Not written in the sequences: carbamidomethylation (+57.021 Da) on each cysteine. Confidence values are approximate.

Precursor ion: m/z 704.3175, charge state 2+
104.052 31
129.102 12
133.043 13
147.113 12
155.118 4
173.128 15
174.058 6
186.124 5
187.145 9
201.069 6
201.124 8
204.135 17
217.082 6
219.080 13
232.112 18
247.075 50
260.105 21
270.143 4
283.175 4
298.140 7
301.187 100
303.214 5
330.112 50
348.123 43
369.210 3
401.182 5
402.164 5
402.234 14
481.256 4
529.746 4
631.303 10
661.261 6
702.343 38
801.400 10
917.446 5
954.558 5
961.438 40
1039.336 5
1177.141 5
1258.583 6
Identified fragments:
147.113	y1
204.135	y2
301.187	y3
402.234	y4
631.303	y6
702.343	y7
801.400	y8
961.438	y9
247.075	b2
348.123	b3
129.102	y1-H2O
186.124	y2-H2O
283.175	y3-H2O
1258.583	y12-H2O
330.112	b3-H2O
219.080	a2
173.128	internal TV-CO
201.124	internal TV
217.082	internal DT
232.112	internal VC-CO
260.105	internal VC
402.164	internal ANDT
104.052	imm(M)
133.043	imm(C(cam))
First choice: MDTVCVANDTPGK - confident
Theoretical neutral mass: 1406.6170 Da; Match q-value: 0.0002; Protein: LOR/SDH bifunctional protein (TPE_0505, S6A2V6); Location: 64-76; Residues whose order the peaks leave open: M1-D2, N8-D9

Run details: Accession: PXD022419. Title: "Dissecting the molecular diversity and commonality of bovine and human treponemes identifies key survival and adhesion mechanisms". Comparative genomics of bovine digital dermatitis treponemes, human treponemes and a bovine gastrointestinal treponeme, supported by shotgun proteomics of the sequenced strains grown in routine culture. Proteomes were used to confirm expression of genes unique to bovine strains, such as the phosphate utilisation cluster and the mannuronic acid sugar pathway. Recorded for this sample: organism: Treponema pedis; material: cell pellet. Enzyme used for proteolysis: trypsin. Data acquired on Q Exactive.